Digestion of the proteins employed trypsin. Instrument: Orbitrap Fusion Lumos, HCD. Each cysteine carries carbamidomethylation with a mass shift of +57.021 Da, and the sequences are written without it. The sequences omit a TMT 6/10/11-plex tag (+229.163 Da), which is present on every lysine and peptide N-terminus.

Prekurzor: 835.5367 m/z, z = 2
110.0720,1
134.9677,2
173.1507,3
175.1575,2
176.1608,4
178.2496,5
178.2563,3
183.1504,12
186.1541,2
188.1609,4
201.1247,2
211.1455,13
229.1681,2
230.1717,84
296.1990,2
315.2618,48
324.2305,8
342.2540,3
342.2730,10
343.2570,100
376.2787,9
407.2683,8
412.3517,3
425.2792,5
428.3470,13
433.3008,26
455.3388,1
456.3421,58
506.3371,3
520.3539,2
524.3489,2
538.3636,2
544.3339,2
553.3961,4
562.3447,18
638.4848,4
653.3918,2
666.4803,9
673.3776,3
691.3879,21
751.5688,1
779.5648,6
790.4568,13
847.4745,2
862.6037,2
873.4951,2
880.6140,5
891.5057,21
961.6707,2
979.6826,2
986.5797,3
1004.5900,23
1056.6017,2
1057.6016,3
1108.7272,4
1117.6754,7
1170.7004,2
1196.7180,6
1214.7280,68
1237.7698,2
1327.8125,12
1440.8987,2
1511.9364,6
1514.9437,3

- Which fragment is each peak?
  183.15 int IP-CO; 201.12 int TV; 211.15 int IP; 230.17 whole tag; 315.26 a1; 324.23 int IPI; 343.26 b1; 376.28 y1; 425.28 int PILT; 428.35 a2; 433.30 y2; 456.34 b2; 524.35 int PILTV; 544.33 y3-H2O; 553.40 b3; 562.34 y3; 638.48 a4; 653.39 int PILTVE; 666.48 b4; 673.38 y4-H2O; 691.39 y4; 751.57 a5; 779.56 b5; 790.46 y5; 862.60 b6-H2O; 873.50 y6-H2O; 880.61 b6; 891.51 y6; 961.67 b7-H2O; 979.68 b7; 986.58 y7-H2O; 1004.59 y7; 1108.73 b8; 1117.68 y8; 1196.72 y9-H2O; 1214.73 y9; 1237.77 b9; 1327.81 y10

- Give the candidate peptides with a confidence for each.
    IIPILTVEEGK [0.99]

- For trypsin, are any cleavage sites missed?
  None were missed.

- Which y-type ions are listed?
  y1, y2, y3, y4, y5, y6, y7, y8, y9 and y10.

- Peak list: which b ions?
  b1, b2, b3, b4, b5, b6, b7, b8 and b9.